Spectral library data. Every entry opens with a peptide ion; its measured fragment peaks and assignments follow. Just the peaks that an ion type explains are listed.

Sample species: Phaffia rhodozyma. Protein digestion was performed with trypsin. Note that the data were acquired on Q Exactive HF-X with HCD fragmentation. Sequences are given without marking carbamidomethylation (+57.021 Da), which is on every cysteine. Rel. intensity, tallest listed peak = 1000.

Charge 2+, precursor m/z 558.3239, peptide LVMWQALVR
159.092  91 [imm(W)] | 175.119  150 [y1] | 185.165  822 [a2] | 213.160  520 [b2] | 274.187  46 [y2] | 290.132  168 [MW-28 internal] | 315.144  41 [WQ internal] | 318.127  99 [MW internal] | 344.200  42 [b3] | 378.213  22 [y6-17^2]
386.726  42 [y6^2] | 387.271  56 [y3] | 446.185  33 [MWQ internal] | 452.248  23 [y7^2] | 458.308  218 [y4] | 517.223  24 [MWQA internal] | 569.340  50 [y5-17] | 586.367  471 [y5] | 772.446  578 [y6] | 903.487  1000 [y7]
1002.554  85 [y8]
Probability: 0.99

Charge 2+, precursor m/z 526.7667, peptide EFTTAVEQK
120.081  380 [imm(F)] | 129.102  868 [y1-18] | 130.086  410 [y1-17] | 147.113  597 [y1] | 249.123  1000 [a2] | 257.160  188 [y2-18] | 258.145  312 [y2-17] | 259.108  184 [b2-18] | 275.171  268 [y2] | 277.118  205 [b2]
357.176  765 [VEQ internal] | 360.155  138 [b3-18] | 386.203  458 [y3-18] | 401.204  104 [TAVE internal] | 404.214  211 [y3] | 421.208  229 [FTTA internal] | 503.282  438 [y4] | 574.321  652 [y5] | 675.367  359 [y6] | 776.412  416 [y7]
Probability: 0.99

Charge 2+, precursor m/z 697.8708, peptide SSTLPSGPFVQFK
120.081  84 [imm(F)] | 129.102  59 [y1-18] | 130.086  33 [y1-17] | 147.113  58 [y1] | 157.097  38 [PS-28 internal] | 185.092  65 [PS internal] | 187.144  104 [TL-28 internal] | 197.128  49 [TL-18 internal] | 215.139  45 [TL internal] | 217.133  164 [PF-28 internal]
245.128  135 [PF internal] | 258.108  879 [b3-18] | 276.119  270 [b3] | 294.181  67 [y2] | 371.192  179 [b4-18] | 404.229  42 [y3-18] | 405.212  32 [y3-17] | 422.239  78 [y3] | 486.232  32 [PSGPF internal] | 503.771  304 [y9^2]
521.310  56 [y4] | 585.303  110 [PSGPFV internal] | 765.430  77 [y6] | 822.450  160 [y7] | 909.483  165 [y8] | 988.526  47 [y9-18] | 1006.535  1000 [y9]
Probability: 0.99